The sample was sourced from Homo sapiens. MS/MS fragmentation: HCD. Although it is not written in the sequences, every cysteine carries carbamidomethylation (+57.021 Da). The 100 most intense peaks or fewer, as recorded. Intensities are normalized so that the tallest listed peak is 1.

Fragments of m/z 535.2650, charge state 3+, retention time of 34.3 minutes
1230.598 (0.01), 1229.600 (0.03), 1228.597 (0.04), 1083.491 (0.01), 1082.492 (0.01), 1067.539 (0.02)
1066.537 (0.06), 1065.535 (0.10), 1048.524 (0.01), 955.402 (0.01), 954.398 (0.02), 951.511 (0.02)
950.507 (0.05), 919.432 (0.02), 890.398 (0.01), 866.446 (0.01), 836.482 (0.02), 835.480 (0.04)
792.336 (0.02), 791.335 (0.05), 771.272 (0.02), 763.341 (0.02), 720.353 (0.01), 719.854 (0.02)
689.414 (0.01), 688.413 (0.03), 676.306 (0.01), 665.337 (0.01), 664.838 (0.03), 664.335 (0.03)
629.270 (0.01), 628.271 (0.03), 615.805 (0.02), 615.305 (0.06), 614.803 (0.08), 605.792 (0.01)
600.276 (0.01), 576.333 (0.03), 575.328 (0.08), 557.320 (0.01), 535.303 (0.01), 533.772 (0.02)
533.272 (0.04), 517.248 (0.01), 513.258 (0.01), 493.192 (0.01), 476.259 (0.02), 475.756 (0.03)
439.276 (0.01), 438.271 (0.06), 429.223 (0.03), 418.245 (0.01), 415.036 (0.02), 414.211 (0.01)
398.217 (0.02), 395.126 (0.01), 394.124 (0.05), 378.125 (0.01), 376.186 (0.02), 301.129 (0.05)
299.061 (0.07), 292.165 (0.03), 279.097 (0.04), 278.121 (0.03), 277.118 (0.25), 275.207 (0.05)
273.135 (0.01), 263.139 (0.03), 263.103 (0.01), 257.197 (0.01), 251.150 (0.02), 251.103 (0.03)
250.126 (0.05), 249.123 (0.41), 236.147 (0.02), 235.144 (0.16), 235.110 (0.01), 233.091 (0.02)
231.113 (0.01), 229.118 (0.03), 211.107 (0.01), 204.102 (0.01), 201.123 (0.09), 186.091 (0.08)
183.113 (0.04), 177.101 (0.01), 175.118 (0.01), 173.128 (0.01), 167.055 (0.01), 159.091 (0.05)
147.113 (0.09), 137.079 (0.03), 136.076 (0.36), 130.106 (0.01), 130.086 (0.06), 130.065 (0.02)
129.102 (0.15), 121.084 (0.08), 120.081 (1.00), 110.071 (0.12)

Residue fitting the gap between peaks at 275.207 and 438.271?
A difference of 163.064 is observed; it matches tyrosine (Y), residue mass 163.063.

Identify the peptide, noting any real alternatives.
FEVYDDFLHYKK (prob. 99%)

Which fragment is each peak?
110.071 (imm H) | 120.081 (imm F) | 121.084 (imm F isotope) | 129.102 (y1-H2O+) | 130.086 (y1-NH3+) | 130.106 (y1-H2O+ isotope) | 136.076 (imm Y) | 137.079 (imm Y isotope) | 147.113 (y1+) | 201.123 (internal EV-CO) | 211.107 (internal EV-H2O) | 229.118 (internal EV) | 235.110 (internal DF-CO) | 235.144 (internal VY-CO) | 236.147 (internal VY-CO isotope) | 249.123 (a2+) | 250.126 (a2+ isotope) | 251.103 (internal YD-CO) | 251.150 (internal LH) | 257.197 (y2-H2O+) | 263.103 (internal DF) | 263.139 (internal VY) | 273.135 (internal HY-CO) | 275.207 (y2+) | 277.118 (b2+) | 278.121 (b2+ isotope) | 279.097 (internal YD) | 292.165 (internal YK) | 301.129 (internal HY) | 376.186 (b3+) | 394.124 (internal YDD) | 395.126 (internal YDD isotope) | 398.217 (internal FLH) | 414.211 (internal LHY) | 418.245 (y6++) | 429.223 (internal HYK) | 438.271 (y3+) | 439.276 (y3+ isotope) | 475.756 (y7++) | 476.259 (y7++ isotope) | 493.192 (internal VYDD) | 533.272 (y8++) | 533.772 (y8++ isotope) | 557.320 (y4-H2O+) | 575.328 (y4+) | 576.333 (y4+ isotope) | 605.792 (y9-H2O++) | 614.803 (y9++) | 615.305 (y9++ isotope) | 615.805 (y9++ 2nd isotope) | 664.335 (y10++) | 664.838 (y10++ isotope) | 665.337 (y10++ 2nd isotope) | 688.413 (y5+) | 689.414 (y5+ isotope) | 719.854 (y11-H2O++) | 720.353 (y11-H2O++ isotope) | 835.480 (y6+) | 836.482 (y6+ isotope) | 950.507 (y7+) | 951.511 (y7+ isotope) | 1065.535 (y8+) | 1066.537 (y8+ isotope) | 1067.539 (y8+ 2nd isotope) | 1228.597 (y9+) | 1229.600 (y9+ isotope) | 1230.598 (y9+ 2nd isotope)

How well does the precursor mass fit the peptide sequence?
The calculated m/z is 535.2646, so the error is +0.8 ppm.

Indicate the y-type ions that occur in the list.
y1, y2, y3, y4, y5, y6, y7, y8, y9 and y10.

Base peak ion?
Peak m/z 120.081 -> imm F: the immonium ion of phenylalanine.